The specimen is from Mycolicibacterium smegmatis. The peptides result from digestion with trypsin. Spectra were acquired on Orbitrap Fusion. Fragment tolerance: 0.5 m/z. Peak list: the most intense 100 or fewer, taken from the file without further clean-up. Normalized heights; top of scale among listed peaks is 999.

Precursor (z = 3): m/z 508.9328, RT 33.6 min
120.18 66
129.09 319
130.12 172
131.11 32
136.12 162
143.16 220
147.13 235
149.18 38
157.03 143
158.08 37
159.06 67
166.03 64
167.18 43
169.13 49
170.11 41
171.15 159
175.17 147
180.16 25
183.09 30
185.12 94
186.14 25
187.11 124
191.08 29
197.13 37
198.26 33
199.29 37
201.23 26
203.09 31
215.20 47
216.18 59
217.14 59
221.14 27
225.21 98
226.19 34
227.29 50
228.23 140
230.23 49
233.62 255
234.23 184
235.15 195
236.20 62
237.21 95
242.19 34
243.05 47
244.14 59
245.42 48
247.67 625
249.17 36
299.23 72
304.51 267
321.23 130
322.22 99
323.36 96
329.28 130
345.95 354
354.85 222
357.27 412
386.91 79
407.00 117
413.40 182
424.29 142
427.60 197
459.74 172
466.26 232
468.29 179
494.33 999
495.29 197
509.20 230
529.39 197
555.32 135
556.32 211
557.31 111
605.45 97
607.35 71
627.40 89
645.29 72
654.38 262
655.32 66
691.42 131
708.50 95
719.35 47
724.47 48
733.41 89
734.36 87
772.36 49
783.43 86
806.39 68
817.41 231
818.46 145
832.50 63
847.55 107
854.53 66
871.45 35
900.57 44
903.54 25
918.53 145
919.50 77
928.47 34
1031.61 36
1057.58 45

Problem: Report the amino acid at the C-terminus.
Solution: Lysine, i.e. K.

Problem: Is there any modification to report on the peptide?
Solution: No, nothing to report.

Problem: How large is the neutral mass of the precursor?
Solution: Mass (neutral) 1523.777 Da, computed as (m/z − 1.00728) × 3.

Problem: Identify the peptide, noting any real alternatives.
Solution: RSLHLTYGEFSSK
Conf.: firm

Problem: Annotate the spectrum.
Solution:
- y1, 147.13
- y2, 234.23
- y3, 321.23
- y4, 468.29
- y5 2+, 299.23
- y6, 654.38
- y7, 817.41
- y8, 918.53
- y8 2+, 459.74
- y9, 1031.61
- b2, 244.14
- b3, 357.27
- b4, 494.33
- b4 2+, 247.67
- b5, 607.35
- b6, 708.50
- b6 2+, 354.85
- b7, 871.45
- b8, 928.47
- b9, 1057.58
- b9 2+, 529.39
- b6-H2O 2+, 345.95
- b7-NH3, 854.53
- a3, 329.28
- a1 or y1-H2O, 129.09
- F immonium, 120.18
- Y immonium, 136.12
- b4 M+1, 495.29
- y6 M+1, 655.32
- y7 M+1, 818.46
- y8 M+1, 919.50

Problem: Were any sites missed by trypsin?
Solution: Yes; the enzyme missed 1, after R1.